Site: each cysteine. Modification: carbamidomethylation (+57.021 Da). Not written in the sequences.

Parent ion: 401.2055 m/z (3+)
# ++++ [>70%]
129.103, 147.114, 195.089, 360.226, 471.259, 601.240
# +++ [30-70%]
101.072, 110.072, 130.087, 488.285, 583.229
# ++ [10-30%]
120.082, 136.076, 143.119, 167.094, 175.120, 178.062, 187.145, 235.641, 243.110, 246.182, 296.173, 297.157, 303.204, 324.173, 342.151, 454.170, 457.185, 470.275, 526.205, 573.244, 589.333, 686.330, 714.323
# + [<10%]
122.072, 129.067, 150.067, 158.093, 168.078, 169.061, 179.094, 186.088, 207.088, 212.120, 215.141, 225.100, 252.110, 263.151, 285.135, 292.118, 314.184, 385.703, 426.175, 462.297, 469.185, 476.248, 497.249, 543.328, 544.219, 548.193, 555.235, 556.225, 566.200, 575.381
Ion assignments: {"y1": 147.114, "y1-H2O": 129.103, "b6": 601.240, "y4": 360.226, "b2": 195.089, "y5-NH3": 471.259, "y1-NH3": 130.087, "H immonium": 110.072, "y5": 488.285, "Q immonium": 101.072, "b6-H2O": 583.229, "F immonium": 120.082, "a6": 573.244, "a2": 167.094, "y3": 303.204, "b4": 457.185, "y2": 246.182, "internal QGG": 243.110, "a7": 686.330, "b7": 714.323, "b5-H2O": 526.205, "internal QG": 186.088, "b5": 544.219, "internal HF": 285.135, "internal QG-CO": 158.093, "b6-H2O 2+": 292.118}
ID: GHFDSGLQGGVK
Estimated confidence: 99%
Runners-up: none in contention
Molecular formula: C52H80N16O17; Mass error: +4.9 ppm; Backbone bonds with an ion: 9 of 11; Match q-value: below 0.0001; Protein match: Succinate--CoA ligase [ADP-forming] subunit beta, mitochondrial (LSC2, A0A1D8PTB5); Taxon: Candida albicans; Precursor neutral mass: 1200.595 Da

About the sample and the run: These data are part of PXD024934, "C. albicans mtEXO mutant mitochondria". organism=Candida albicans. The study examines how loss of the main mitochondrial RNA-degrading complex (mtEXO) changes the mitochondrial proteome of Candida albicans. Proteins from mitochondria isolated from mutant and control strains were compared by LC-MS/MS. Conditions of this sample: material: isolated mitochondria; extract: FASP trypsin digest. The protein sample was treated with trypsin for digestion. Fragmentation: HCD; instrument: LTQ Orbitrap Elite.